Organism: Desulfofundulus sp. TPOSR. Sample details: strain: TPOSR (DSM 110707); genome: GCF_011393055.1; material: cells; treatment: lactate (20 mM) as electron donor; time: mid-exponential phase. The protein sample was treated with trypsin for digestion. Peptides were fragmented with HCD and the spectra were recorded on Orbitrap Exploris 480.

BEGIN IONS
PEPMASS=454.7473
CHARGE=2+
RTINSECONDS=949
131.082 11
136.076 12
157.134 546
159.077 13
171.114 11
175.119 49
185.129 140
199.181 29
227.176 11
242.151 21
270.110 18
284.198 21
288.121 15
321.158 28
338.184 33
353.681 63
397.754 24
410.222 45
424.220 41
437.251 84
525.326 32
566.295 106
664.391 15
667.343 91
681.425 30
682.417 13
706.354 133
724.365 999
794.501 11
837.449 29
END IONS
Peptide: ALGTEVYR, 99%
Modified residues: none; Precursor error: +4.1 ppm; Explained intensity: 92%; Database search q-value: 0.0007; Protein match: L-lactate dehydrogenase complex protein LldG (SAMN02745219_00335, A0A1M6B7G7); Neutral mass: 907.480 Da; Order taken from the database: none
Annotated peaks: 724.365 [y6], 157.134 [a2], 185.129 [b2], 706.354 [y6-H2O], 566.295 [y4], 667.343 [y5], 437.251 [y3], 353.681 [y6-H2O^2], 175.119 [y1], 410.222 [y7-H2O^2], 338.184 [y2], 837.449 [y7], 321.158 [y2-NH3], 242.151 [b3], 270.110 [int(GTE-H2O)], 288.121 [int(GTE)], 159.077 [int(GT)], 136.076 [Imm-Y], 171.114 [int(LG)], 131.082 [int(GT-CO)]